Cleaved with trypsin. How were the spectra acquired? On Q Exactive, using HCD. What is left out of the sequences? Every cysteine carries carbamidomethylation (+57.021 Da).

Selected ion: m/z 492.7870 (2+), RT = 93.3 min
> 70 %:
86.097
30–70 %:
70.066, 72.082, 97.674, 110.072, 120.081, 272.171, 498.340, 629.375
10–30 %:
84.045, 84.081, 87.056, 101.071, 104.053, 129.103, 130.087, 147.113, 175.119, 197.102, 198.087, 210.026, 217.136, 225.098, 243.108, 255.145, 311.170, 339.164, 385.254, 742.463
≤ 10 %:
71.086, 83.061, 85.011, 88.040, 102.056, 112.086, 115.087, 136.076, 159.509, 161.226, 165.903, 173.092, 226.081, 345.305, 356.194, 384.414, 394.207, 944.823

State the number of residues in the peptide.
It has 8 residues.

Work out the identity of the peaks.
70.066 Imm-P, 84.045 Imm-Q-NH3, 86.097 Imm-L/I, 87.056 Imm-N, 101.071 a1, 104.053 Imm-M, 112.086 Imm-R-NH3, 175.119 y1, 225.098 b2-H2O, 226.081 b2-NH3, 243.108 b2, 255.145 y2-NH3, 272.171 y2, 339.164 b3-NH3, 356.194 b3, 385.254 y3, 498.340 y4, 629.375 y5, 742.463 y6

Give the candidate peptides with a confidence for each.
QNLMLLPR, probability 0.99

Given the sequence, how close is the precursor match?
Expected m/z 492.7866; deviation +0.8 ppm.

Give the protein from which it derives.
Uncharacterized protein (LtaPh_3633600, A0A640L0U1, Leishmania tarentolae), residues 87 to 94.

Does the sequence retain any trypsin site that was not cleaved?
No.

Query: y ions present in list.
y1, y2, y3, y4, y5 and y6.